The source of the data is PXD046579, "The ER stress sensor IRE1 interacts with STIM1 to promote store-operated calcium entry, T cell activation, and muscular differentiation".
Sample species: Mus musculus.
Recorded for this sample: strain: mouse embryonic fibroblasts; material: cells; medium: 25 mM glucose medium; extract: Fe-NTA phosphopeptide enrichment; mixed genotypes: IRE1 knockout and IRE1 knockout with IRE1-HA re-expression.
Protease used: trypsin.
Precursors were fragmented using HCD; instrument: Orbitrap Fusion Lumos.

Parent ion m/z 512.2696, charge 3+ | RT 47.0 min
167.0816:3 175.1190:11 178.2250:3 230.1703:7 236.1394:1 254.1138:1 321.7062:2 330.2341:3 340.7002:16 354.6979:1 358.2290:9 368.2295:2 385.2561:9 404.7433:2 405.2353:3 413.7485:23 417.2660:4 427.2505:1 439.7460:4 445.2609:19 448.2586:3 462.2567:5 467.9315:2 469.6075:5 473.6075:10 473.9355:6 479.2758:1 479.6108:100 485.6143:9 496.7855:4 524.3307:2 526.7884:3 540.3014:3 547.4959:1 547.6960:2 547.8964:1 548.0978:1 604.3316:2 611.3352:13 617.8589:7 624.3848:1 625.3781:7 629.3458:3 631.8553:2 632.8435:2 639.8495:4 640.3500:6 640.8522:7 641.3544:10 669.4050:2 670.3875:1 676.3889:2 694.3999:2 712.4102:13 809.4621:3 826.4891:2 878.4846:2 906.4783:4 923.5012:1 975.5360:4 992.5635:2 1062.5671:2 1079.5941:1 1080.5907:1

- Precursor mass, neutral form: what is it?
  1533.787 Da. Working: subtract the proton mass 1.00728 from the m/z, then multiply by 3.

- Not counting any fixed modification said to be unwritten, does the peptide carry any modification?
  Yep: a TMT 6/10/11-plex tag on the N-terminus and phosphorylation on S4.

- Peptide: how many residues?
  It contains 11 residues.

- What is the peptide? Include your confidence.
  [+229.1629]-QSPS[+79.9663]PSTRPIR
P(correct): 99%

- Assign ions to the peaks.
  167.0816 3 unassigned
175.1190 11 y1
178.2250 3 unassigned
230.1703 7 whole tag
236.1394 1 unassigned
254.1138 1 unassigned
321.7062 2 y5²⁺
330.2341 3 a1
340.7002 16 unassigned
354.6979 1 unassigned
358.2290 9 b1
368.2295 2 y3-NH3
385.2561 9 y3
404.7433 2 y7-H2O²⁺
405.2353 3 y7-NH3²⁺
413.7485 23 y7²⁺
417.2660 4 a2
427.2505 1 b2-H2O
439.7460 4 unassigned
445.2609 19 b2
448.2586 3 y8-H3PO4²⁺
462.2567 5 unassigned
467.9315 2 unassigned
469.6075 5 unassigned
473.6075 10 unassigned
473.9355 6 unassigned
479.2758 1 unassigned
479.6108 100 prec-H3PO4³⁺
485.6143 9 unassigned
496.7855 4 y9-H3PO4²⁺
524.3307 2 y4-NH3
526.7884 3 b8-H3PO4²⁺
540.3014 3 y10-H3PO4²⁺
547.4959 1 unassigned
547.6960 2 unassigned
547.8964 1 unassigned
548.0978 1 unassigned
604.3316 2 unassigned
611.3352 13 b4-H3PO4
617.8589 7 unassigned
624.3848 1 unassigned
625.3781 7 y5-NH3
629.3458 3 unassigned
631.8553 2 b10-H3PO4²⁺
632.8435 2 unassigned
639.8495 4 unassigned
640.3500 6 unassigned
640.8522 7 unassigned
641.3544 10 unassigned
669.4050 2 unassigned
670.3875 1 unassigned
676.3889 2 unassigned
694.3999 2 unassigned
712.4102 13 y6-NH3
809.4621 3 y7-NH3
826.4891 2 y7
878.4846 2 unassigned
906.4783 4 unassigned
923.5012 1 unassigned
975.5360 4 unassigned
992.5635 2 y9-H3PO4
1062.5671 2 unassigned
1079.5941 1 y10-H3PO4
1080.5907 1 y10-H3PO4+i

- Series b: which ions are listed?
  b1 and b2.

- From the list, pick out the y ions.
  y1, y3, y5 and y7.

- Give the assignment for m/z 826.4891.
  m/z 826.4891, ion y7, the last 7 residues (PSTRPIR), charge 1+.